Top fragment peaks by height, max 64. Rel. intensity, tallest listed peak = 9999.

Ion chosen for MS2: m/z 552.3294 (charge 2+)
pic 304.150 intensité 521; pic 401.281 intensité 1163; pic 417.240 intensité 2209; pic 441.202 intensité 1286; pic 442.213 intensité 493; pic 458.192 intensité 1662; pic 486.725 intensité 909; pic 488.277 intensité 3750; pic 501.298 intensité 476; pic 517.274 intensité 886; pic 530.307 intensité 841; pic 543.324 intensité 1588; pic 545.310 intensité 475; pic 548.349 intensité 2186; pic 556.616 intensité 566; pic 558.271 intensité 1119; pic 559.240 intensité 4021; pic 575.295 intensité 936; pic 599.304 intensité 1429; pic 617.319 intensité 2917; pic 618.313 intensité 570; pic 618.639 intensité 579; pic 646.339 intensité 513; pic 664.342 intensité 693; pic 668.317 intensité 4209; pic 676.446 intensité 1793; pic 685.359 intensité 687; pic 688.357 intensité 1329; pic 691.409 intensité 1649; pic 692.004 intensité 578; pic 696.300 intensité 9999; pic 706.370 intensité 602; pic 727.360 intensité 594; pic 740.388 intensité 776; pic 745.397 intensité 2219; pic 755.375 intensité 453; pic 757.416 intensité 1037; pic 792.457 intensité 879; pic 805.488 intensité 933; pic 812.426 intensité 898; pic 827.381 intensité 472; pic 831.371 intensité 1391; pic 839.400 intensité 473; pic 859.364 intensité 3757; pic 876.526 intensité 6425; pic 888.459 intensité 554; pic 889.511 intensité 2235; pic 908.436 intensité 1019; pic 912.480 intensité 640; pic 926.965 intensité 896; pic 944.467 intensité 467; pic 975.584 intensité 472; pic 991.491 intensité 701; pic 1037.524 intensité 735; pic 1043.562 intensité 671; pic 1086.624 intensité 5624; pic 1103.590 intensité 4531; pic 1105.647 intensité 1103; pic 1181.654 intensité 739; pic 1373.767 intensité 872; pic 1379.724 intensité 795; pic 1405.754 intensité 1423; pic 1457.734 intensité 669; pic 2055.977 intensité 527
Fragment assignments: 401.281: y3; 548.349: y4; 676.446: y5; 805.488: y6; 876.526: y7; 975.584: y8; 685.359: b6-H2O; 543.324: parent-H2O++
Assignment: QVAEKFILR (99%)
Modified residues: none
Chemical formula: C51H86N14O13
Calculated monoisotopic mass: 1102.6499 Da
Neutral mass: 1102.644 Da
Order taken from the database: I7-R9

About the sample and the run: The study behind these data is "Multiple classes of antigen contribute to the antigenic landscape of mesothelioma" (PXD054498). Sample species: Homo sapiens. The study maps the HLA class I immunopeptidome of mesothelioma to find candidate vaccine antigens such as cancer-testis antigens, endogenous retrovirus peptides and modified peptides. This deposit holds four pleural effusion cell samples, one per patient with epithelioid mesothelioma, each analysed once; there is no control group. Protease digestion: not performed. For these measurements the instrument was Bruker Daltonics timsTOF series.